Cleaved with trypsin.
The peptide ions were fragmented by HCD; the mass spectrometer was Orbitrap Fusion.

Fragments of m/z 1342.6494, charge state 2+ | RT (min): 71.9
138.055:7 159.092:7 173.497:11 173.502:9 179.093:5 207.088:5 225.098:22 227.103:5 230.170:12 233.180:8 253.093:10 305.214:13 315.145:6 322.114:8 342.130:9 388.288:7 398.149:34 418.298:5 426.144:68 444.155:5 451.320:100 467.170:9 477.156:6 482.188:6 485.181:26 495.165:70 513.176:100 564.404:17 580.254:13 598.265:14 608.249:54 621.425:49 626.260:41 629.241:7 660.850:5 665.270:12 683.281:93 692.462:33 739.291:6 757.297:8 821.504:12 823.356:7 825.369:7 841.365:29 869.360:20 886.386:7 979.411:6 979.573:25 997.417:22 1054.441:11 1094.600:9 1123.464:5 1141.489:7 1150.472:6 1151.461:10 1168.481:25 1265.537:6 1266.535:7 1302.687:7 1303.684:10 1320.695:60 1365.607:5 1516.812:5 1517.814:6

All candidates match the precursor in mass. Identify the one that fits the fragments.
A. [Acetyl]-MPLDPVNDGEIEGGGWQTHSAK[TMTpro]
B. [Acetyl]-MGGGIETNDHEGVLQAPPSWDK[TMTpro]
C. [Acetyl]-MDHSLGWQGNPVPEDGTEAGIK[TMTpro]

C fits best.

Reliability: confident
Explained peaks: 159.092 [W immonium], 207.088 [internal HS-H2O], 225.098 [internal HS], 227.103 [internal PE], 253.093 [internal DH], 305.214 [whole tag], 315.145 [internal WQ], 342.130 [internal PED], 398.149 [a3], 426.144 [b3], 451.320 [y1], 485.181 [a4], 495.165 [b4-H2O], 513.176 [b4], 564.404 [y2], 598.265 [a5], 608.249 [b5-H2O], 621.425 [y3], 626.260 [b5], 629.241 [internal PEDGTE], 665.270 [b6-H2O], 683.281 [b6], 692.462 [y4], 821.504 [y5], 841.365 [a7], 869.360 [b7], 979.411 [b8-H2O], 979.573 [y7], 997.417 [b8], 1054.441 [b9], 1094.600 [y8], 1150.472 [b10-H2O], 1151.461 [b10-NH3], 1168.481 [b10], 1265.537 [b11], 1266.535 [b11 M+1], 1302.687 [y10-H2O], 1303.684 [y10-H2O M+1], 1320.695 [y10], 1516.812 [y12], 1517.814 [y12 M+1]